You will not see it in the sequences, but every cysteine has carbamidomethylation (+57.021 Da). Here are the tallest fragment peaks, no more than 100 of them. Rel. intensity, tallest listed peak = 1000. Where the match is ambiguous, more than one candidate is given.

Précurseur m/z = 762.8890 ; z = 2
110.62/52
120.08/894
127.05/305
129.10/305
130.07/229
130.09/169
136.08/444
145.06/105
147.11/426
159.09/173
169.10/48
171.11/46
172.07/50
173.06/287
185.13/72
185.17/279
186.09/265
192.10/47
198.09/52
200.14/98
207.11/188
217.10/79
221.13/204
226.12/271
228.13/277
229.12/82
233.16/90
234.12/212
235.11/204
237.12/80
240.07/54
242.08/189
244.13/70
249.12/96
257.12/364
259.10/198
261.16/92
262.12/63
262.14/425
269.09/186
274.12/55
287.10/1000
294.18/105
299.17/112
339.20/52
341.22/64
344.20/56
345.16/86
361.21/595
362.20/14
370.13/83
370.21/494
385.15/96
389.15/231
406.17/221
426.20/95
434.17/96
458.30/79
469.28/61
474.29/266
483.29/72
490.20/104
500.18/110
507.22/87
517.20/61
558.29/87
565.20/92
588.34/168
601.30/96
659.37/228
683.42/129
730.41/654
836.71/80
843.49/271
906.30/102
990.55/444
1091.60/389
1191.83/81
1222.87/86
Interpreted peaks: 147.11: y1+; 262.14: y2+; 361.21: y3+; 474.29: y4+; 588.34: y5+; 659.37: y6+; 730.41: y7+; 843.49: y8+; 990.55: y9+; 1091.60: y10+; 173.06: b2+; 287.10: b3+; 434.17: b4+; 129.10: y1-H2O+; 130.09: y1-NH3+; 244.13: y2-H2O+; 269.09: b3-H2O+; 517.20: b5-H2O+; 145.06: a2+; 259.10: a3+; 406.17: a4+; 172.07: GN internal; 185.13: LA internal; 186.09: AN internal; 200.14: NI-CO internal; 221.13: FT-CO internal; 228.13: NI internal; 233.16: FL-CO internal; 234.12: NF-CO internal; 249.12: FT internal; 257.12: AAN internal; 261.16: FL internal; 262.12: NF internal; 299.17: ANI internal; 344.20: TFL-H2O internal; 362.20: TFL internal; 370.21: LAAN internal; 120.08: imm. F
Rank 1: DGNFTFLAANIVDK, probability 99%
Mods: none; Monoisotopic mass: 1523.7620 Da; Matched intensity: 67%; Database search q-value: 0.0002; Order not fixed by the main ion series: D1-G2

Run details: Conditions of this sample: organism: Treponema pedis; material: cell pellet. The protease here was trypsin. Spectra were acquired on Q Exactive.